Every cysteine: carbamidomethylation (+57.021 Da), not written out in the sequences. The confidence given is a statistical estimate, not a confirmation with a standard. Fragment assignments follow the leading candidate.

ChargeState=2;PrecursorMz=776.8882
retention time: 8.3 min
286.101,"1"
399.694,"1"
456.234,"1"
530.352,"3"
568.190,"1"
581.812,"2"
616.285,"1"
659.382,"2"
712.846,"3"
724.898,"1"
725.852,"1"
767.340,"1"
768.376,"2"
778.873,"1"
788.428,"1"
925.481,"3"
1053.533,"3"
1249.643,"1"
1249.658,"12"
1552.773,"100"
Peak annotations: 659.382 = y5+ | 788.428 = y6+ | 925.481 = y7+ | 1053.533 = y8+ | 1249.658 = y10+ | 286.101 = b3-H2O+ | 768.376 = parent-NH3++ | 1552.773 = parent+
Best candidate: SSEPVQHEENIRK, fairly confident
PTMs: none
Formula: C64H105N21O24
Calculated mass: 1551.7641 Da
Error: -1.5 ppm
Explained intensity: 86%
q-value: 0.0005
Protein match: Tight junction protein 2 (Tjp2, Q9Z0U1)
Observed mass: 1551.762 Da
Order not fixed by the main ion series: S1-E3, P4-V5, E9-K13

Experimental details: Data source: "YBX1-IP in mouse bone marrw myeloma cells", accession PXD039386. Sample origin: Mus musculus. Cell lysis, YBX1 immunoprecipitation, SDS-PAGE, in-gel reduction (DTT), alkylation (iodoacetamide) and trypsin digestion, peptide extraction with acetonitrile/formic acid; LC-MS/MS on Q Exactive HF. Enzyme used for proteolysis: trypsin. Fragmentation: CID; instrument: Q Exactive HF.